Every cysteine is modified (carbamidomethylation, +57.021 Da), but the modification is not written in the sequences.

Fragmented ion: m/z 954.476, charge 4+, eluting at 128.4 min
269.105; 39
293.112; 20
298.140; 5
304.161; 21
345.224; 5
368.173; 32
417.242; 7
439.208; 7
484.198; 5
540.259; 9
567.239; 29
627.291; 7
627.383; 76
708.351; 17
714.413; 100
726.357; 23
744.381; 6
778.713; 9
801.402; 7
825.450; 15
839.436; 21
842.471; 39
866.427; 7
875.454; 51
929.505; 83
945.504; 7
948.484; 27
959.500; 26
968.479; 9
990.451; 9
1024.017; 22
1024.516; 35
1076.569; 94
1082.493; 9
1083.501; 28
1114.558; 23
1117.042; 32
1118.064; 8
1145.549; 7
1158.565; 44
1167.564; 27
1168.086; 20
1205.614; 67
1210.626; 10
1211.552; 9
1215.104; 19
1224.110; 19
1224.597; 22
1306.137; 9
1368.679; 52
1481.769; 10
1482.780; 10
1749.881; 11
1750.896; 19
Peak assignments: 714.413 is y6, 1076.569 is y9, 929.505 is y8, 627.383 is y5, 1205.614 is y10, 1368.679 is y11, 875.454 is b16(2+), 1158.565 is b22-H2O(2+), 269.105 is b2, 842.471 is y7, 1024.516 is y18-H2O(2+), 1117.042 is b21(2+), 368.173 is b3, 1083.501 is b10, 1167.564 is b22(2+), 959.500 is b18(2+), 726.357 is b7, 1024.017 is b19(2+), 304.161 is y2, 839.436 is b8, 293.112 is int YE, 1224.110 is b23(2+), 1215.104 is b23-H2O(2+), 1750.896 is b16 M+1, 708.351 is b7-H2O, 825.450 is y7-NH3, 1749.881 is b16, 1482.780 is y12 M+1, 1481.769 is y12, 968.479 is b9, 778.713 is b22(3+), 540.259 is b5, 1211.552 is b11, 439.208 is b4, 417.242 is y3, 627.291 is b6, 298.140 is int PAE
Likeliest peptide: MHVATSVIEDQPLRATPAEGETLYEFSQSPLLER 99%
Formula: C167H264N44O56S
Theoretical neutral mass: 3813.8884 Da
Matched intensity: 84%
Bonds covered: 24 of 33
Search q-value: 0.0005
Species: Pseudomonas aeruginosa
Observed mass: 3813.875 Da

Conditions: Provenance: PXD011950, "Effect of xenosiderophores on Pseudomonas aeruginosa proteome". The sample derives from Pseudomonas aeruginosa PAO1. The study asks how Pseudomonas aeruginosa changes its proteome when it senses siderophores made by other microbes (xenosiderophores). PAO1 was grown under iron starvation with or without different xenosiderophores, and cell lysates were analysed by shotgun proteomics in biological triplicates. Recorded for this sample: strain: PAO1; material: cell lysate; medium: iron-starvation medium. Digestion: trypsin. MS instrument: Q Exactive.